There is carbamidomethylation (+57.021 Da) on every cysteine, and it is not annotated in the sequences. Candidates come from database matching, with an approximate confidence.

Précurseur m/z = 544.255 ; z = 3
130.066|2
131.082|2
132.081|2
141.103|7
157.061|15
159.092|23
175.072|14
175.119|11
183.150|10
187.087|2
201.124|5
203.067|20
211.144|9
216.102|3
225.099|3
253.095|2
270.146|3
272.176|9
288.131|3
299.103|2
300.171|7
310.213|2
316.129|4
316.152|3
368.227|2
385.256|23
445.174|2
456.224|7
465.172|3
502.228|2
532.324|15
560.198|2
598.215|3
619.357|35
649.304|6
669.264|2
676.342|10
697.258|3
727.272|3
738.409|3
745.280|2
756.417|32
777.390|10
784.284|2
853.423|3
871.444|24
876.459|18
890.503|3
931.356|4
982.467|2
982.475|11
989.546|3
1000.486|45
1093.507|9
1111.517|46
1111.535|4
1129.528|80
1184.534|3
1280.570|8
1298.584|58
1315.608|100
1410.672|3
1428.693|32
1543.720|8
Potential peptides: {"SDLWEEDHSFPIR": "secure"}
Modifications: none | Formula: C73H103N19O24 | Theoretical neutral mass: 1629.7423 Da | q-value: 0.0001 | Precursor neutral mass: 1629.743 Da
Labelled peaks:
130.066|2 <?>
131.082|2 <?>
132.081|2 <?>
141.103|7 <?>
157.061|15 <?>
159.092|23 <immonium W>
175.072|14 <a2>
175.119|11 <y1>
183.150|10 <int PI-CO>
187.087|2 <?>
201.124|5 <?>
203.067|20 <b2>
211.144|9 <int PI>
216.102|3 <?>
225.099|3 <int HS>
253.095|2 <int DH>
270.146|3 <?>
272.176|9 <int LW-CO>
288.131|3 <?>
299.103|2 <?>
300.171|7 <int LW>
310.213|2 <?>
316.129|4 <int WE>
316.152|3 <b3>
368.227|2 <y3-NH3>
385.256|23 <y3>
445.174|2 <int WEE>
456.224|7 <?>
465.172|3 <?>
502.228|2 <b4>
532.324|15 <y4>
560.198|2 <int WEED>
598.215|3 <?>
619.357|35 <y5>
649.304|6 <y10-H2O 2+>
669.264|2 <?>
676.342|10 <?>
697.258|3 <?>
727.272|3 <?>
738.409|3 <y6-H2O>
745.280|2 <?>
756.417|32 <y6>
777.390|10 <?>
784.284|2 <?>
853.423|3 <?>
871.444|24 <y7>
876.459|18 <?>
890.503|3 <?>
931.356|4 <?>
982.467|2 <?>
982.475|11 <y8-H2O>
989.546|3 <?>
1000.486|45 <y8>
1093.507|9 <?>
1111.517|46 <y9-H2O>
1111.535|4 <?>
1129.528|80 <y9>
1184.534|3 <?>
1280.570|8 <?>
1298.584|58 <y10-NH3>
1315.608|100 <y10>
1410.672|3 <y11-H2O>
1428.693|32 <y11>
1543.720|8 <y12>

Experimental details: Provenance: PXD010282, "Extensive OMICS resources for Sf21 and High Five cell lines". The study's record names Spodoptera frugiperda and Trichoplusia ni. Protease for the digest: trypsin. Where isotope peaks gave a fragment's charge, it was converted to its singly charged m/z.